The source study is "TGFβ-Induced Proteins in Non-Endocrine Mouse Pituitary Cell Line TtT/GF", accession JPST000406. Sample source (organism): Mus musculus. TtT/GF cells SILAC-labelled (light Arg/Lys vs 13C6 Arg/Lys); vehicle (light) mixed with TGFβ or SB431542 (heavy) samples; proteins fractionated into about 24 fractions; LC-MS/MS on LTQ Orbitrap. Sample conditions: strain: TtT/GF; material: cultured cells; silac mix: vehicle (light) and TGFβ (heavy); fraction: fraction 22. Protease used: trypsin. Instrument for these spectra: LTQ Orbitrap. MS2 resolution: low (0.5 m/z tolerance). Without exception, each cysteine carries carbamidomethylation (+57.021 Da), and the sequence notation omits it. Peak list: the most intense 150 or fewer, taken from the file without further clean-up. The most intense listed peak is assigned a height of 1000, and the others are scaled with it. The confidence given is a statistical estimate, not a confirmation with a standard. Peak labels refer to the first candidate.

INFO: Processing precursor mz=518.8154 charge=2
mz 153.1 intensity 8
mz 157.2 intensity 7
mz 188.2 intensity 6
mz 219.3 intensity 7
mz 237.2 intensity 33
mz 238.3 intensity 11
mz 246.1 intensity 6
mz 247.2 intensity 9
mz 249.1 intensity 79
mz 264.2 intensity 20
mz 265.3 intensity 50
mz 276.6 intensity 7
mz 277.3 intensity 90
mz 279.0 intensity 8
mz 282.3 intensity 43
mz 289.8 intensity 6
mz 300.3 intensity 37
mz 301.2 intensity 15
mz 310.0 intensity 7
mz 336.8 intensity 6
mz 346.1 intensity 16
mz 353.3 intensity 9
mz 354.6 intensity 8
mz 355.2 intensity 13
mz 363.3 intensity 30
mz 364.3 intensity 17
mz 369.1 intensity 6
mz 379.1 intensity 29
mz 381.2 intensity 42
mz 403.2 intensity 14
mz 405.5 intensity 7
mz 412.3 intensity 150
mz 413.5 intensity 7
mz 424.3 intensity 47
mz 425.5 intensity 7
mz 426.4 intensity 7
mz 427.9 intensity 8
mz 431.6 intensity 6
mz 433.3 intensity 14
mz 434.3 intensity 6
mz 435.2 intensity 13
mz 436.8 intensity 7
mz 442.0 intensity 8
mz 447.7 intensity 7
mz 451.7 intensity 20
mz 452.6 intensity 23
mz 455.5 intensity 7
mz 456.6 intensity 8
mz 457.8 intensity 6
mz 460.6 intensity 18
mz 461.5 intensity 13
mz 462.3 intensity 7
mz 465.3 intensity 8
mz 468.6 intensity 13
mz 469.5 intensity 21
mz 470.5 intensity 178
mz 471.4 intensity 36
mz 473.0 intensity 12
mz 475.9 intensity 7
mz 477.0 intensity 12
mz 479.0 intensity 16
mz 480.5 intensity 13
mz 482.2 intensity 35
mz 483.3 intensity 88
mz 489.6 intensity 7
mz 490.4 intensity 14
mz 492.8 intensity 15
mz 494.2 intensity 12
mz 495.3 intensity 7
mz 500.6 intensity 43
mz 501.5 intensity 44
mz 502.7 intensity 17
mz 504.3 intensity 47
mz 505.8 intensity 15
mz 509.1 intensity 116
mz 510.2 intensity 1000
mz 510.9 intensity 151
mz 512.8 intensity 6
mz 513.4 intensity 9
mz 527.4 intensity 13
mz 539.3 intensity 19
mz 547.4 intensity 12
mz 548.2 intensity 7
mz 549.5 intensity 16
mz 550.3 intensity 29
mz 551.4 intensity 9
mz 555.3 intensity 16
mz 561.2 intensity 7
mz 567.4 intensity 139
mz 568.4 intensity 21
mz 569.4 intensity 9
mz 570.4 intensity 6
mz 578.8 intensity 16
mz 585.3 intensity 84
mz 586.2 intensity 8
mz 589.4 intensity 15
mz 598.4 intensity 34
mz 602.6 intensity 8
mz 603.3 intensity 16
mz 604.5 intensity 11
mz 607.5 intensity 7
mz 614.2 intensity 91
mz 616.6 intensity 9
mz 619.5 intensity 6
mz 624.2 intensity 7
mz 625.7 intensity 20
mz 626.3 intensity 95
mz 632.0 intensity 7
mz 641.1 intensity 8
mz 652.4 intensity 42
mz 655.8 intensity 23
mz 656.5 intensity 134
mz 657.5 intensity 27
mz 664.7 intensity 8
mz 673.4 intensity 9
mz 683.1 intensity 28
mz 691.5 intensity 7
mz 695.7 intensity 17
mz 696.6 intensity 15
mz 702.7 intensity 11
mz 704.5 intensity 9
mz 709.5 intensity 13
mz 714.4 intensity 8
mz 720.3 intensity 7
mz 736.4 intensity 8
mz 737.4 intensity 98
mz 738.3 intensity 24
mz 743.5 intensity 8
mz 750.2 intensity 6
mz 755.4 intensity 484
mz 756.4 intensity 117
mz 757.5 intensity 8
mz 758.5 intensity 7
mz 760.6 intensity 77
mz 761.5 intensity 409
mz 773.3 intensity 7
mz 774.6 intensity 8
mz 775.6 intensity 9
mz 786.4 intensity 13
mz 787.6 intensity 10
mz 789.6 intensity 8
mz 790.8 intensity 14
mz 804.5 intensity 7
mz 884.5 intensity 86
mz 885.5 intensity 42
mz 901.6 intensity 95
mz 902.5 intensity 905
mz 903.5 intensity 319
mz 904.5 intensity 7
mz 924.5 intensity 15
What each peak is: 300.3 = y2+, 470.5 = y4+, 585.3 = y5+, 656.5 = y6+, 755.4 = y7+, 902.5 = y8+, 381.2 = b3+, 567.4 = b5+, 737.4 = b7+, 884.5 = b8+, 265.3 = b2-NH3+, 363.3 = b3-H2O+, 550.3 = b5-NH3+, 424.3 = a4+, 510.2 = precursor-H2O++, 471.4 = y4+ isotope, 551.4 = b5-NH3+ isotope, 586.2 = y5+ isotope, 657.5 = y6+ isotope, 756.4 = y7+ isotope, 903.5 = y8+ isotope
Putative IDs:
1. K[Label:13C(6)]FVADGIFK[Label:13C(6)]: near certain
Mods: a heavy SILAC label on K1 and a heavy SILAC label on K9 | Monoisotopic mass: 1035.6156 Da | Precursor error: +0.6 ppm | Intensity explained: 56% | Backbone bonds with an ion: 7 of 8 | Protein's organism: Mus musculus | Order taken from the database: G6-I7